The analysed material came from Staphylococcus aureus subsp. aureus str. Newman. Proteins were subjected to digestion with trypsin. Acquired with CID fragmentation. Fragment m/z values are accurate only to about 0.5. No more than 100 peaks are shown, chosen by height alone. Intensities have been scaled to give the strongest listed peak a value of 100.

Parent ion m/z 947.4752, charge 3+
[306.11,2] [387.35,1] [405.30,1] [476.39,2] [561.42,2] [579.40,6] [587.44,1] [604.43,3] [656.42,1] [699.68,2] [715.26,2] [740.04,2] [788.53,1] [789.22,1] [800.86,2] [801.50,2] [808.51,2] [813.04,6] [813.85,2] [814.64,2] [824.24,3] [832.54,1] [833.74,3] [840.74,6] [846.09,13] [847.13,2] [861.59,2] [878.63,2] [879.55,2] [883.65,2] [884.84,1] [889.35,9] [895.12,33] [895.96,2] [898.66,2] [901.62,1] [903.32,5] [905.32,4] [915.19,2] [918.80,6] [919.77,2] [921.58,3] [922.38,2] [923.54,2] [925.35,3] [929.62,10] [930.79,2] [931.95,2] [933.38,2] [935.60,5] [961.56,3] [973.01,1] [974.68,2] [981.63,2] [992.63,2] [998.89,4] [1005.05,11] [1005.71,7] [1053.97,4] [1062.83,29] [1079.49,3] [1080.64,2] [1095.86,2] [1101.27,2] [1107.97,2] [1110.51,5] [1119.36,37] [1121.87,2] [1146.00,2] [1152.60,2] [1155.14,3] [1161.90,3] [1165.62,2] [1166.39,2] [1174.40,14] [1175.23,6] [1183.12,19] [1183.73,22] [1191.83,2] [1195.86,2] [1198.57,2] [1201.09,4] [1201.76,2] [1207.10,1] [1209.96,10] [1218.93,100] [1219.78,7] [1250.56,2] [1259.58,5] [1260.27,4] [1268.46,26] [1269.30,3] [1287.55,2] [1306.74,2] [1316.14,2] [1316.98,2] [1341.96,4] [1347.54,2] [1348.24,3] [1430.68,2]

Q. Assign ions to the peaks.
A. 579.40 = y4, 808.51 = y6, 992.63 = y8, 961.56 = y16++, 1005.05 = y17++, 1062.83 = y18++, 1119.36 = y19++, 1183.12 = y20++, 1218.93 = y21++, 1268.46 = y22++, 846.09 = y22+++, 1341.96 = y23++, 895.12 = y23+++, 306.11 = b3, 604.43 = b6, 1430.68 = b14-H2O, 1174.40 = y20-H2O++ or y20-NH3++, 1209.96 = b22++ or y21-H2O++

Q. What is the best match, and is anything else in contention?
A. SAFVAQLDSLESLSRDEIANDRFEK
Estimated probability: 99%

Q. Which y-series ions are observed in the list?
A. y4, y6, y8, y16, y17, y18, y19, y20, y21, y22 and y23.